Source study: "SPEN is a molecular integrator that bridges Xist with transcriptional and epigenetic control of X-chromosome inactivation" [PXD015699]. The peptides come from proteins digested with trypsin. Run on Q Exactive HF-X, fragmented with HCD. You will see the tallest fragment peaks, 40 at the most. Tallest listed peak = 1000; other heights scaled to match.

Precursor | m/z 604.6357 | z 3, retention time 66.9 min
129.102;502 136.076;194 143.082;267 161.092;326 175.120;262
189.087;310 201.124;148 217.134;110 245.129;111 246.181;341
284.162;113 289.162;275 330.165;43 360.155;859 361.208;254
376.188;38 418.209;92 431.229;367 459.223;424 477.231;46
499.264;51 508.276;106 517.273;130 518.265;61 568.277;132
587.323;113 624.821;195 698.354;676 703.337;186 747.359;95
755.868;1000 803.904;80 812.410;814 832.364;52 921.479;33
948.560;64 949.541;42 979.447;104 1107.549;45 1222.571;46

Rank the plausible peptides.
STLDFIRFEGEVENR, confident, 99%

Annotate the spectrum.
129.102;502[n/a] 136.076;194[n/a] 143.082;267[n/a] 161.092;326[a2] 175.120;262[y1]
189.087;310[b2] 201.124;148[n/a] 217.134;110[n/a] 245.129;111[n/a] 246.181;341[n/a]
284.162;113[b3-H2O] 289.162;275[y2] 330.165;43[internal TLD] 360.155;859[n/a] 361.208;254[n/a]
376.188;38[internal LDF] 418.209;92[y3] 431.229;367[n/a] 459.223;424[n/a] 477.231;46[internal TLDF]
499.264;51[y4-H2O] 508.276;106[n/a] 517.273;130[y4] 518.265;61[n/a] 568.277;132[y9 2+]
587.323;113[n/a] 624.821;195[y10 2+] 698.354;676[y11 2+] 703.337;186[y6] 747.359;95[y12-NH3 2+]
755.868;1000[y12 2+] 803.904;80[y13-NH3 2+] 812.410;814[y13 2+] 832.364;52[n/a] 921.479;33[n/a]
948.560;64[n/a] 949.541;42[n/a] 979.447;104[y8] 1107.549;45[n/a] 1222.571;46[n/a]

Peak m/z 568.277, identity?
At m/z 568.277: y9 2+, corresponding to the last 9 residues (RFEGEVENR), charge 2+.

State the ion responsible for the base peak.
The peak at m/z 755.868 belongs to y12 2+, i.e. the last 12 residues (DFIRFEGEVENR), charge 2+.

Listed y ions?
y1, y2, y3, y4, y6, y8, y9, y10, y11, y12 and y13.

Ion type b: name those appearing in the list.
b2.